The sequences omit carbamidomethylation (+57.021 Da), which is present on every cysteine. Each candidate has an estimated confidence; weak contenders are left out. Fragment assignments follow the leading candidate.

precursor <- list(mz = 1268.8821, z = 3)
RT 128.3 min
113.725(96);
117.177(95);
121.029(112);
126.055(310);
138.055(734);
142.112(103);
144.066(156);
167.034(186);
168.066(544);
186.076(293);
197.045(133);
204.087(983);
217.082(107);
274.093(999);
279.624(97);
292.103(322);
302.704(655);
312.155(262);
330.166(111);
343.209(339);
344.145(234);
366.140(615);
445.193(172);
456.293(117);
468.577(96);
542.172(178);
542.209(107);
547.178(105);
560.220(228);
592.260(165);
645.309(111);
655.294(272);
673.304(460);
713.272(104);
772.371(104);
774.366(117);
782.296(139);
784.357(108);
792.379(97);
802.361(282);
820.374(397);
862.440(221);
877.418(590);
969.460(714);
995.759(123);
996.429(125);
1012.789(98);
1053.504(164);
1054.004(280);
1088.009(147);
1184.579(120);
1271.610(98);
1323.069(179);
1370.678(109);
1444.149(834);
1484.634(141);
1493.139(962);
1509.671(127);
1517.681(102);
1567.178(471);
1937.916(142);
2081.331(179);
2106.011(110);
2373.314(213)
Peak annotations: 343.209 (y3 +PAR); 456.293 (y4 +I); 862.440 (y8); 1184.579 (y11 +GQH); 1271.610 (y12 +S); 1370.678 (y13 +V); 877.418 (y18^2); 1937.916 (y20 +PS); 969.460 (y20^2); 2106.011 (y22 +PA); 1053.504 (y22^2); 1323.069 (y26^2); 1493.139 (y29^2 +PNE); 217.082 (b2 +DT); 330.166 (b3 +L); 445.193 (b4 +D); 560.220 (b5 +D); 673.304 (b6 +L); 820.374 (b7 +F); 1088.009 (y23-98^2); 1444.149 (y29-98^2); 1484.634 (y29-17^2); 1517.681 (y30-98^2); 312.155 (b3-18); 542.209 (b5-18); 655.294 (b6-18); 802.361 (b7-18); 645.309 (a6); 792.379 (a7); 344.145 (int. LDD); 713.272 (int. PNEDEQ); 1054.004 (y22^2 isotope)
Top hit: DTLDDLFPNEDEQS[Phospho]PAPSPGGGDVSGQHGGYEIPAR - very likely, 90%
Molecular formula: C158H235N44O64P | Explained intensity: 49% | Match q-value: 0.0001 | From protein: Kinesin light chain 2 (KLC2, Q9H0B6) | Species: Homo sapiens | Measured neutral mass: 3803.624 Da

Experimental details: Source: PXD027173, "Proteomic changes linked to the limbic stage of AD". The sample was obtained from Homo sapiens. Recorded for this sample: material: brain tissue, hippocampal formation; clinical group: Alzheimer's disease (Braak stage III-IV); extract: Fe(III)-IMAC phosphopeptide enrichment. The peptides come from proteins digested with trypsin. Fragmentation: HCD; instrument: Q Exactive HF.